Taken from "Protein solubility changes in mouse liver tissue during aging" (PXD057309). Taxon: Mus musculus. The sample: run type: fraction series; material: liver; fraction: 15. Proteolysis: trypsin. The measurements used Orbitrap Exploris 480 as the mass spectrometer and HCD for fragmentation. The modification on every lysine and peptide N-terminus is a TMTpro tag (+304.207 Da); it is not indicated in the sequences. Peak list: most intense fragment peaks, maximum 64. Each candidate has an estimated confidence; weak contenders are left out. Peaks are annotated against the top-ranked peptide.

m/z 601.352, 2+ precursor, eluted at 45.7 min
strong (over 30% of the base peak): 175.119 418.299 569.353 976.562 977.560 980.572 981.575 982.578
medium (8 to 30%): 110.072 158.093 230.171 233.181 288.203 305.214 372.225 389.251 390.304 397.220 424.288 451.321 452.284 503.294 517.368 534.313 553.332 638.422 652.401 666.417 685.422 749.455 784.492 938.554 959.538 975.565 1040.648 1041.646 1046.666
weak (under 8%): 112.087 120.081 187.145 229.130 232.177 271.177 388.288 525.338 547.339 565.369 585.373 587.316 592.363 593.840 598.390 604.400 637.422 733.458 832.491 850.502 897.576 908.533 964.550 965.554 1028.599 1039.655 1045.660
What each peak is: 175.119 y1 +R, 288.203 y2 +L, 389.251 y3 +T, 452.284 b1 +F, 553.332 b2 +T, 666.417 b3 +L, 158.093 y1-NH3, 271.177 y2-NH3, 372.225 y3-NH3, 585.373 y5-CH4SO, 749.455 b4-CH4SO, 850.502 b5-CH4SO, 424.288 a1, 525.338 a2, 638.422 a3, 569.353 parent-CH4SO++, 112.087 R-NH3 immonium, 120.081 F immonium, 305.214 whole tag
Call: FTLM(ox)TLR [secure]
Chemical formula: C48[13C]7H93N11[15N]2O14S; Monoisotopic mass: 1200.6861 Da; Explained intensity: 35%; Backbone bonds with an ion: 6 of 6; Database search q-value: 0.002; Measured neutral mass: 1200.689 Da; Order taken from the database: none